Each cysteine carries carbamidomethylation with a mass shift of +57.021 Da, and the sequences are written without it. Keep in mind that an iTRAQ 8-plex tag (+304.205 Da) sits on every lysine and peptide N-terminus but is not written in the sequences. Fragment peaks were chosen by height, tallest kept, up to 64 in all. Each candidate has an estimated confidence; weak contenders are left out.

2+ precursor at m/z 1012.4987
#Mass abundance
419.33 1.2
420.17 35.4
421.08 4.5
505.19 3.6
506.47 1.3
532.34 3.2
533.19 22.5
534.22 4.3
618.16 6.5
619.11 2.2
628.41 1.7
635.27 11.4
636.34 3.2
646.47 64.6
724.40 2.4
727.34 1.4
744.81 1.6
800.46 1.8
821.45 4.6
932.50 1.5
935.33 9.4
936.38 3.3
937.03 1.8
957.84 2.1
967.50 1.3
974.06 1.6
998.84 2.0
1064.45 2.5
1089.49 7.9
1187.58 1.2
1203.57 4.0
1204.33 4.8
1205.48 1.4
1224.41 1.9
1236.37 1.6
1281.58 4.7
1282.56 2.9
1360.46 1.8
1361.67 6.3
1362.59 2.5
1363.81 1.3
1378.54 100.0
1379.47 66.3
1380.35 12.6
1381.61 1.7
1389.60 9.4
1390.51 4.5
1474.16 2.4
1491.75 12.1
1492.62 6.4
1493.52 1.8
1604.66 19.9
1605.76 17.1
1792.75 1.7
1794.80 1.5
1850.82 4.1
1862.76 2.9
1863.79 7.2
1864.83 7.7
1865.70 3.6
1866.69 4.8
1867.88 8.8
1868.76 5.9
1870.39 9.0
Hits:
* DIIPGCENWPSFER (99%)
Mods: only the fixed ones | Intensity explained: 79% | From protein: Phosphoribosylformylglycinamidine synthase (ADE6, P38972) | Protein's organism: Saccharomyces cerevisiae | Order not shown by the fragments: P10-R14
Fragment matches: 635.27 y5 | 821.45 y6 | 935.33 y7 | 1064.45 y8 | 1281.58 y10 | 1378.54 y11 | 1491.75 y12 | 1604.66 y13 | 420.17 b1 | 533.19 b2 | 646.47 b3 | 800.46 b5 | 1089.49 b7 | 1203.57 b8 | 1389.60 b9 | 618.16 y5-NH3 | 505.19 a2 | 1361.67 a9 | 421.08 b1 isotope | 534.22 b2 isotope | 619.11 y5-NH3 isotope | 636.34 y5 isotope | 936.38 y7 isotope | 1282.56 y10 isotope | 1379.47 y11 isotope | 1390.51 b9 isotope | 1492.62 y12 isotope | 1605.76 y13 isotope

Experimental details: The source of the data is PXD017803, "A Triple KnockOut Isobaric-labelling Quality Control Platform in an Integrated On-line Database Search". Sample: Saccharomyces cerevisiae. The study presents a quality control platform for isobaric-tag (TMTpro) quantification built on a Triple Knock-Out yeast digest standard, in which knockout channels reveal ratio compression from ion interference. Labelled standard digests are acquired with different acquisition methods to compare interference and instrument performance. The sample was digested using trypsin. The technique used to fragment the peptides was CID. Low-resolution MS/MS; allow 0.5 m/z on fragment masses.